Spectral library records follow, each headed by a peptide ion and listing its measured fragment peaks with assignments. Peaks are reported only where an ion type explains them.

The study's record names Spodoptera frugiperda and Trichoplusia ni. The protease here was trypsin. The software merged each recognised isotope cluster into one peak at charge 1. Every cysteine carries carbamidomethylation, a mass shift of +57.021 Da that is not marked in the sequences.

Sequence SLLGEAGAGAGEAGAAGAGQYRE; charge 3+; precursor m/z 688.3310
129.066	4	internal-AG
136.075	1	imm Y
173.129	16	a2
186.088	2	internal-GQ
187.072	8	internal-GE
200.104	3	internal-AGA
201.123	15	b2
257.124	2	internal-AGQ
258.109	7	internal-GEA
304.163	2	y2
467.228	8	y3
500.273	3	b5
595.285	7	y4
652.304	52	y5
699.373	3	b8
723.340	20	y6
756.392	2	b9
780.364	100	y7
827.432	7	b10
851.400	61	y8
884.441	3	b11
922.433	15	y9
979.457	34	y10
1013.487	10	b12
1050.501	9	y11
1141.548	10	b14
1236.564	3	y13
ID confidence: firm, 99%

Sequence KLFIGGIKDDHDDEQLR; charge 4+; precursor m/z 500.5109
120.081	13	imm F
175.119	8	y1
225.159	2	b2-NH3
228.134	2	internal-IGG
233.165	29	internal-LF-CO
261.161	12	internal-LF
288.205	1	y2
341.219	2	internal-IGGI
527.290	1	y4-H2O
544.311	1	b10²⁺
545.306	14	y4
599.360	1	b6-NH3
616.382	6	b6
627.281	3	y10-NH3²⁺
660.335	14	y5
775.359	24	y6
797.381	1	y14-NH3²⁺
912.415	7	y7
1027.446	9	y8
1142.472	21	y9
1270.568	27	y10
1322.679	5	b12-NH3
1437.699	3	b13-NH3
1440.670	11	y12
1479.685	14	y13-H2O
1497.694	100	y13
1610.778	59	y14
1757.850	33	y15
1870.942	16	y16
1999.037	19	precursor
ID confidence: firm, 99%

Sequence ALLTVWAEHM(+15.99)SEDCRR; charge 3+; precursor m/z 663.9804
157.134	38	a2
159.092	5	imm W
175.119	14	y1
185.129	32	b2
215.139	14	internal-LT
381.250	13	b4-H2O
491.253	4	y3
521.729	7	y8-CH4SO²⁺
553.728	6	y8²⁺
837.867	4	y13-H2O²⁺
1242.527	12	y10-CH4SO
1306.536	33	y10
1492.605	86	y11
1591.676	43	y12
1628.722	88	y13-CH4SO
1692.731	100	y13
1741.811	62	y14-CH4SO
1805.811	64	y14
ID confidence: firm, 99%

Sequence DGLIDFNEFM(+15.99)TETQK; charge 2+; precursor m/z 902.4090
120.081	6	imm F
129.102	2	y1-H2O
130.086	1	y1-NH3
145.060	1	a2
147.112	6	y1
171.114	2	internal-GL
173.057	8	b2
199.181	5	internal-LI-CO
201.124	2	internal-ID-CO
227.176	1	internal-LI
229.118	7	internal-ID
230.113	5	internal-TQ
235.108	1	internal-DF-CO
244.092	2	internal-NE
257.161	3	y2-H2O
258.145	31	a3
262.118	3	internal-FN
263.102	2	internal-DF
275.171	6	y2
286.140	100	b3
295.112	2	internal-FM(+15.99)
342.202	2	internal-LID
371.228	2	a4
376.221	19	y3
377.145	4	internal-DFN
391.162	6	internal-FNE
399.223	8	b4
487.253	4	y4-H2O
496.242	3	b5-H2O
505.260	12	y4
506.192	8	internal-DFNE
514.251	5	b5
588.298	4	y5-H2O
606.309	27	y5
689.347	14	y6-CH4SO
753.345	19	y6
836.416	22	y7-CH4SO
900.412	31	y7
904.402	2	b8
965.456	13	y8-CH4SO
1011.442	4	y8-H2O
1029.461	15	y8
1079.498	30	y9-CH4SO
1125.489	2	y9-H2O
1126.475	3	y9-NH3
1143.501	39	y9
1226.566	15	y10-CH4SO
1273.531	2	y10-NH3
1290.572	20	y10
1341.597	62	y11-CH4SO
1387.583	5	y11-H2O
1388.568	9	y11-NH3
1405.598	64	y11
1454.684	14	y12-CH4SO
1518.694	8	y12
ID confidence: firm, 99%